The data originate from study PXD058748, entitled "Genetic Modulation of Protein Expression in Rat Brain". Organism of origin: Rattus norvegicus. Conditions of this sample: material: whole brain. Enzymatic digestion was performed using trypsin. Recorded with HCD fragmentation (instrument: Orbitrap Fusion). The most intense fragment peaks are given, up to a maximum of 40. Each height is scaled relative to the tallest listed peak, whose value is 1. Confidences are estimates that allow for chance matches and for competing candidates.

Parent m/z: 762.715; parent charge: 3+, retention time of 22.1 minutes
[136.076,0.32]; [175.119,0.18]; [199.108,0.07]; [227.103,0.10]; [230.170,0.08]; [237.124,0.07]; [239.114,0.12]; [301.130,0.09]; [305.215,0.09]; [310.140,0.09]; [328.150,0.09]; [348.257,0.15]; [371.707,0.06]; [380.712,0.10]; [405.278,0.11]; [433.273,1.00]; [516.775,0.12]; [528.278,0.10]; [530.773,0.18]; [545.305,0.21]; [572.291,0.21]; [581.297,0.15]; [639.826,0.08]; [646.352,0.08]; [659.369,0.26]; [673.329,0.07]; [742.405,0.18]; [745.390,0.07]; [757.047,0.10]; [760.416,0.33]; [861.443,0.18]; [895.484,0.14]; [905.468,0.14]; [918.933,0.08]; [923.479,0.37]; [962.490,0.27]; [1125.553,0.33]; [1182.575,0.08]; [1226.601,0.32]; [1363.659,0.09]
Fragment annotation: 175.119 y1 +R, 545.305 y5, 646.352 y6 +T, 861.443 y8 +TN, 962.490 y9 +T, 1125.553 y10 +Y, 1226.601 y11 +T, 1363.659 y12 +H, 433.273 b1 +[TMTpro]-Q, 659.369 b3 +PE, 760.416 b4 +T, 923.479 b5 +Y, 530.773 b6++ +H, 581.297 b7++ +T, 528.278 y5-NH3, 673.329 y12-H2O++, 918.933 y16-NH3++, 742.405 b4-H2O, 905.468 b5-H2O, 572.291 b7-H2O++, 405.278 a1, 895.484 a5, 757.047 p-NH3+++, 199.108 internal-TP, 227.103 internal-PE, 239.114 internal-HT, 301.130 internal-YH, 310.140 internal-PET-H2O, 328.150 internal-PET, 136.076 Imm-Y, 305.215 tag ion
Putative IDs: {"[TMTpro]-QPETYHTYTTNTPTTAR": 0.99}
Molecular formula: C93[13C]7H153N25[15N]2O34; Theoretical neutral mass: 2285.1249 Da; Backbone bonds with an ion: 11 of 16; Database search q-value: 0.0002; From protein: Host cell factor 1 (Hcfc1, D3ZN95); Protein's organism: Rattus norvegicus